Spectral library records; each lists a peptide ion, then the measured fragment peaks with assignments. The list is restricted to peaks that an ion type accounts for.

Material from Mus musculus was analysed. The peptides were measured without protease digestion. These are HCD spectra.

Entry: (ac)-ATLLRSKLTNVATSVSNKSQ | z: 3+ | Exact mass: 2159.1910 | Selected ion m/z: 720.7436
mz|intensity|assignment
101.072|240|imm. Q
130.050|374|y1-NH3
147.077|544|y1
171.113|242|int. VA
173.093|181|y3-NH3(2+)
186.124|305|int. NV-CO
187.145|166|int. TL-CO
214.119|239|int. NV
215.103|595|b2
215.140|217|int. TL
216.099|469|y2-H2O
217.083|230|y2-NH3
234.109|678|y2
243.146|292|int. NK
300.193|166|a3
310.177|306|b3-H2O
315.167|164|int. TNV
328.188|471|b3
330.178|311|int. SNK
362.204|366|y3
454.291|163|b8-H2O(2+)
476.248|246|y4
513.821|177|b9(2+)
563.280|747|y5
570.842|186|b10(2+)
597.374|347|b5
611.863|195|b11-NH3(2+)
620.377|373|b11(2+)
655.896|310|b12(2+)
662.349|340|y6
684.406|145|b6
714.736|421|precursor-H2O(3+)
740.930|167|b14-H2O(2+)
749.381|584|y7
812.501|244|b7
850.429|999|y8
921.466|891|y9
925.586|180|b8
Chance of being right: 0.99

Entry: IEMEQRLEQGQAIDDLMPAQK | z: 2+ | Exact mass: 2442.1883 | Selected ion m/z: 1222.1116
mz|intensity|assignment
101.072|46|imm. Q
129.103|107|y1-H2O
169.098|45|int. PA
243.135|50|b2
257.162|58|y2-H2O
258.146|92|y2-NH3
275.172|114|y2
297.157|170|int. PAQ
346.210|40|y3
425.252|43|y4-H2O
426.236|48|y4-NH3
443.263|999|y4
574.304|118|y5
687.388|130|y6
707.346|31|b12(2+)
787.378|34|b6
802.415|111|y7
878.914|51|b15(2+)
900.464|28|b7
917.443|65|y8
935.454|24|b16(2+)
971.000|40|y17(2+)
1029.507|76|b8
1101.042|67|y19(2+)
1157.565|53|b9
1213.100|38|precursor-H2O(2+)
1213.597|94|precursor-NH3(2+)
1286.644|30|y12
1342.647|57|b11
1413.684|34|b12
1526.768|42|b13
1641.797|97|b14
1756.824|128|b15
1869.912|64|b16
1972.956|71|a17
2000.952|326|b17
Chance of being right: 0.99